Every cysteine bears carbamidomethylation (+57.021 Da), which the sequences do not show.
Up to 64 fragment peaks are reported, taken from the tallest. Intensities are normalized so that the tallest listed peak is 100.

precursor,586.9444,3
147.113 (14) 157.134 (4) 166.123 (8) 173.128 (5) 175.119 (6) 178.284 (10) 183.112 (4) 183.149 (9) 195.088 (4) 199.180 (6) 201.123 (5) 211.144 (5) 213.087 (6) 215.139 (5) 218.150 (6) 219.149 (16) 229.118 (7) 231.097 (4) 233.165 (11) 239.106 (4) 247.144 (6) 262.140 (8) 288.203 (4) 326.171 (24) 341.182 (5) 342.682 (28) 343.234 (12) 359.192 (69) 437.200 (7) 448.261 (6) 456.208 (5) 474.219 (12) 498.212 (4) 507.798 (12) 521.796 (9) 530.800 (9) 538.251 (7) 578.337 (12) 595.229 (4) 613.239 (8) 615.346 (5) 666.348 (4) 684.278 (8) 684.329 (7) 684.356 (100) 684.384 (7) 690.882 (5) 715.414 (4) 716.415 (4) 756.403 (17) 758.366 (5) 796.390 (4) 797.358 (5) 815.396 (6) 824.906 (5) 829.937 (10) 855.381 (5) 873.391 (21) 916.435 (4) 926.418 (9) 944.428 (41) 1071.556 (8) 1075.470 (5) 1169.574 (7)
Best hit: FIGHTMADAMPLDPDK [firm]
Calculated monoisotopic mass: 1757.8117 Da
Intensity explained: 62%
Organism: Escherichia coli
Precursor neutral mass: 1757.811 Da
Order not fixed by the main ion series: F1-A7, P11-L12
Fragment ions:
mz,ion
147.11,y1
183.15,internal-PL-CO
195.09,internal-GH
201.12,internal-LD-CO
211.14,internal-PL
213.09,internal-DP
229.12,internal-LD
233.17,a2
262.14,y2
326.17,internal-PLD
341.18,y3-H2O
342.68,y6++
359.19,y3
437.20,b8++
456.21,y4-H2O
474.22,y4
538.25,internal-PLDPD
666.35,y6-H2O
684.36,y6
758.37,b7
815.40,y7
855.38,b8-H2O
873.39,b8
916.44,a9
926.42,b9-H2O
944.43,b9
1075.47,b10

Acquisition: Sample species: Escherichia coli. Anti-FLAG pulldown with TEV elution; sulfo-SDA crosslinking (50-1000 µM) with UV stimulation at 365 nm; LysC/trypsin digestion; Superdex peptide SEC fractionation; nanoLC on 50 cm EASY-Spray C18; Orbitrap Fusion Lumos DDA with HCD; xiSEARCH. Sample conditions: run type: fraction series; strain: K12; material: affinity pull-down eluate from cell lysate; genotype: SPA-tagged yacL; treatment: anti-FLAG pull-down, bait YacL; extract: sulfo-SDA crosslinked tryptic peptides, peptide size exclusion fraction; fraction: SEC fraction 09. The digesting enzyme was trypsin. Acquisition instrument: Orbitrap Fusion Lumos.